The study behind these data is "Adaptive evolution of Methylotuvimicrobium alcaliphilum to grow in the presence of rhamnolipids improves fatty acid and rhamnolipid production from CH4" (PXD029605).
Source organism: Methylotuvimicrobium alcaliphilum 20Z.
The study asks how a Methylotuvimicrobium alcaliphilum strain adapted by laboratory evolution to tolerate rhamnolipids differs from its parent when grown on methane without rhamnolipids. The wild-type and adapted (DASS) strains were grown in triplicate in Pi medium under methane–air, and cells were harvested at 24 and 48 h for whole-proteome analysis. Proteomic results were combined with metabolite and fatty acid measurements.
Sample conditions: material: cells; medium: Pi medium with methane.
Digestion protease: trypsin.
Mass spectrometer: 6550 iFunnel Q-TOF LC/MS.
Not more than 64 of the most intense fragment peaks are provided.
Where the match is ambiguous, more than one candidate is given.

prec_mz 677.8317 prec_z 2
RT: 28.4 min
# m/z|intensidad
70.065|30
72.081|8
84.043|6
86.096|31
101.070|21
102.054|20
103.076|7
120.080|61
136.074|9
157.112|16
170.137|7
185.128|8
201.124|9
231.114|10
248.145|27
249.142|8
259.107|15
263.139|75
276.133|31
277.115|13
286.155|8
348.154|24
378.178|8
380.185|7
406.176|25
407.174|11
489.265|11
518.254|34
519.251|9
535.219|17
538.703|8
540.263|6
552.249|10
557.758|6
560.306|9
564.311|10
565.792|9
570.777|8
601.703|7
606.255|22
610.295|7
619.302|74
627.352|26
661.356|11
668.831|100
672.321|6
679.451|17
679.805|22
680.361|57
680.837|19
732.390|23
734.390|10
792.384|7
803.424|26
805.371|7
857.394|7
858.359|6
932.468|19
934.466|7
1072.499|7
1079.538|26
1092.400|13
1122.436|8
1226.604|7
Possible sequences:
1) QFFEALTGDQAK (99%)
PTMs: none
Formula: C61H91N15O20
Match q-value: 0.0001
Protein match: Chaperone protein HtpG (htpG, G4SUC0)
Location: 107-118
Protein's organism: Methylotuvimicrobium alcaliphilum
Neutral mass: 1353.649 Da
Order taken from the database: G8-K12
Peak identities: imm. E-H2O = 84.043, imm. L/I = 86.096, a1 = 101.070, imm. E = 102.054, imm. F = 120.080, internal-AL = 185.128, y2-NH3 = 201.124, b2-NH3 = 259.107, b2 = 276.133, internal-FEA = 348.154, b3-NH3 = 406.176, y5 = 518.254, b4-NH3 = 535.219, y10++ = 540.263, b4 = 552.249, b5-NH3 = 606.255, y6 = 619.302, prec-H2O++ = 668.831, y7 = 732.390, y8 = 803.424, y9 = 932.468, y10 = 1079.538, y11 = 1226.604